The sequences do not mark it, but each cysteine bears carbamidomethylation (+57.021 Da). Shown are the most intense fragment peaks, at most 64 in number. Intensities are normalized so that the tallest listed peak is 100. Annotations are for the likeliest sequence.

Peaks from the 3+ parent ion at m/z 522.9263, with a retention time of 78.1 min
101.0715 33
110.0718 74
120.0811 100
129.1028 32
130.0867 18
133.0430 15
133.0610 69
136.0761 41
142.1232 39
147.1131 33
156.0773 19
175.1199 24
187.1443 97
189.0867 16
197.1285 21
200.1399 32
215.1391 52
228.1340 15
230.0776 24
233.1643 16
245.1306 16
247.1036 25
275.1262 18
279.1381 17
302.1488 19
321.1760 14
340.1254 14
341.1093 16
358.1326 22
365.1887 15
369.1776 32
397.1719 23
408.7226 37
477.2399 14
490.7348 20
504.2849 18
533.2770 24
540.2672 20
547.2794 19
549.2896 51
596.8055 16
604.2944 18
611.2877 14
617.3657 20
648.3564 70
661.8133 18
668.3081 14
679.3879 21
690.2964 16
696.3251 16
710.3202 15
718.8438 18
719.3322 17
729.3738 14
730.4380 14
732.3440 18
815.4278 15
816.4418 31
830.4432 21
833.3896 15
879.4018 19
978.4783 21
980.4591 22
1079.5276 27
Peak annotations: {"y1 +N": 133.0610, "y2 +N": 247.1036, "b2 +IT": 215.1391, "b9(2+)": 547.2794, "b10(2+) +V": 596.8055, "y2-NH3": 230.0776, "y3-NH3": 358.1326, "y11-NH3(2+)": 668.3081, "b2-H2O": 197.1285, "a2": 187.1443, "imm(Q)": 101.0715, "imm(H)": 110.0718, "imm(F)": 120.0811}
Hits: {"ITSEQLHHFVQNN": "likely"}
Precursor neutral mass: 1565.757 Da

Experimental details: Conditions of this sample: organism: Gallus gallus; fraction: high-pH fraction 7. Digested with trypsin. These are HCD spectra acquired on Q Exactive.